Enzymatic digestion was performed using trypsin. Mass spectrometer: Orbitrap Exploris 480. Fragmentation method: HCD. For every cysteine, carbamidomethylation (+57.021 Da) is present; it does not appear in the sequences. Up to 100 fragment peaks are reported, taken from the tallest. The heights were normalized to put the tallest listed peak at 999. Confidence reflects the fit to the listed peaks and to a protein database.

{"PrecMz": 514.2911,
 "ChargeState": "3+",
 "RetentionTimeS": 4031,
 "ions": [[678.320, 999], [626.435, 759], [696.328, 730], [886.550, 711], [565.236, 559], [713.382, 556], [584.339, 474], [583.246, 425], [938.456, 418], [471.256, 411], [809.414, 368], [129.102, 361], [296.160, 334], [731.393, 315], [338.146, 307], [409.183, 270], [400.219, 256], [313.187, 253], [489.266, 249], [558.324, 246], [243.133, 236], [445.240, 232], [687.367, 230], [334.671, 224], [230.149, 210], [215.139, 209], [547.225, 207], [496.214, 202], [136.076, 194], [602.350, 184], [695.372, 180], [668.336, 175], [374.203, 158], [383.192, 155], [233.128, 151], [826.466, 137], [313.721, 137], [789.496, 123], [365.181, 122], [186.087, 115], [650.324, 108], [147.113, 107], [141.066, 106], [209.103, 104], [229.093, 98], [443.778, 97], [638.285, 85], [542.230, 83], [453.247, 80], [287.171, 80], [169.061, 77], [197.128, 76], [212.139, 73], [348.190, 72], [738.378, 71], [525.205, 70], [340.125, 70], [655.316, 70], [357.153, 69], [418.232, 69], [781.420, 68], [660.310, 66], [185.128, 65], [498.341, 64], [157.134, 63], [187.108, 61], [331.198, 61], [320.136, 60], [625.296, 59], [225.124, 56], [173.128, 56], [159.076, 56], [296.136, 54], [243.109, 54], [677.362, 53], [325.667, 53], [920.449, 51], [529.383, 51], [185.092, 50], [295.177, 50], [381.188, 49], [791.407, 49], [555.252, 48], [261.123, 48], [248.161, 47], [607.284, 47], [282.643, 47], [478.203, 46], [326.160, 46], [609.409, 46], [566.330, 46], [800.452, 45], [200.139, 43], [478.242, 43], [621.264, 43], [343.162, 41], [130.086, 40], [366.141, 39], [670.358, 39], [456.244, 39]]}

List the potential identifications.
ANQNNLPYPLRIK
Probability: 0.99
Next best: none

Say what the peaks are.
m/z 147.113: y1+
m/z 529.383: y4+
m/z 626.435: y5+
m/z 313.721: y5++
m/z 789.496: y6+
m/z 886.550: y7+
m/z 443.778: y7++
m/z 186.087: b2+
m/z 542.230: b5+
m/z 655.316: b6+
m/z 129.102: y1-H2O+
m/z 130.086: y1-NH3+
m/z 200.139: y3-NH3++
m/z 609.409: y5-NH3+
m/z 169.061: b2-NH3+
m/z 296.136: b3-H2O+
m/z 525.205: b5-NH3+
m/z 638.285: b6-NH3+
m/z 136.076: imm(Y)